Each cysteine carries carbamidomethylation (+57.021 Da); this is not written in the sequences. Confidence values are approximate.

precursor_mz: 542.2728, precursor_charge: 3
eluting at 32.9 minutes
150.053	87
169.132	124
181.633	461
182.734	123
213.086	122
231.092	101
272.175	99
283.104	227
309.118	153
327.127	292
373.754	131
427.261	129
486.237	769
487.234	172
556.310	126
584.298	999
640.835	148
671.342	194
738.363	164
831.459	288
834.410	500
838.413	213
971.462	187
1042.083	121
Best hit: ETNLPVHYDLNGPR - near certain, 99%
Modified residues: none
Formula: C71H109N21O23
Matched intensity: 58%
Cleavages seen: 7 of 13
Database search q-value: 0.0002
Measured neutral mass: 1623.797 Da
Peptide ends: one end was not made by the enzyme
Fragment annotation:
m/z 272.18: y2
m/z 556.31: y5
m/z 671.34: y6
m/z 834.41: y7
m/z 971.46: y8
m/z 486.24: y8++
m/z 584.30: y10++
m/z 640.84: y11++
m/z 213.09: b2-H2O
m/z 327.13: b3-H2O

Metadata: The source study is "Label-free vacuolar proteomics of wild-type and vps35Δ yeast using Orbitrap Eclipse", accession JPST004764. The biological source of the sample is Saccharomyces cerevisiae. Sample conditions: strain: BY4741; material: isolated vacuoles; genotype: wild type; time: stationary phase. Digestion of the proteins employed trypsin. Which instrument and fragmentation? Orbitrap Eclipse and HCD.